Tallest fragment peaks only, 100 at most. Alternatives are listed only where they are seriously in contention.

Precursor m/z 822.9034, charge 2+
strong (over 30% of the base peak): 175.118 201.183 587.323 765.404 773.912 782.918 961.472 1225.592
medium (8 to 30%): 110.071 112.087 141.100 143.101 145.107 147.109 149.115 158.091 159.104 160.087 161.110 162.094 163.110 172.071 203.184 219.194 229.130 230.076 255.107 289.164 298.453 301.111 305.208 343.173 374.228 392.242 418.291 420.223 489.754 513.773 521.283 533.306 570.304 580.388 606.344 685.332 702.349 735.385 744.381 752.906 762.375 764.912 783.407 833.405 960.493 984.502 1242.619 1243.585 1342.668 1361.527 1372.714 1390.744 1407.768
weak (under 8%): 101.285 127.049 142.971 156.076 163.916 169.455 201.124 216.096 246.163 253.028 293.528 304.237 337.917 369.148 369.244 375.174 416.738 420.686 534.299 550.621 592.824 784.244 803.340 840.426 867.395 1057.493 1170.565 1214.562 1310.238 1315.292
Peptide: [+304.2054]-SES[+79.9663]VRDNLANR
Probability correct: 99%
Could also be: none
PTMs: an iTRAQ 8-plex tag on the N-terminus and phosphorylation on S3 | Theoretical neutral mass: 1643.7935 Da | Error: -0.8 ppm | Intensity explained: 29% | Protein: Uncharacterized protein (PTTT1_LOCUS50524, A0A8J9T6G1) | Location: 82-92 | Species: Phaeodactylum tricornutum | Precursor neutral mass: 1643.792 Da
Ion assignments: y1 = 175.12 | y2 = 289.16 | y5 = 587.32 | y6 = 702.35 | b1 = 392.24 | b2 = 521.28 | y1-17 = 158.09 | y3-17 = 343.17 | y9-98^2 = 513.77 | b6-98 = 960.49 | b10-98 = 1372.71 | p-98^2 = 773.91 | imm R-17 = 112.09

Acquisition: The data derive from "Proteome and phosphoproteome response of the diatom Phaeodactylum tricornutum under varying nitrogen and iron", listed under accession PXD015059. Organism: Phaeodactylum tricornutum. Sample details: material: cells. The proteins underwent trypsin digestion. Run on LTQ Orbitrap Velos.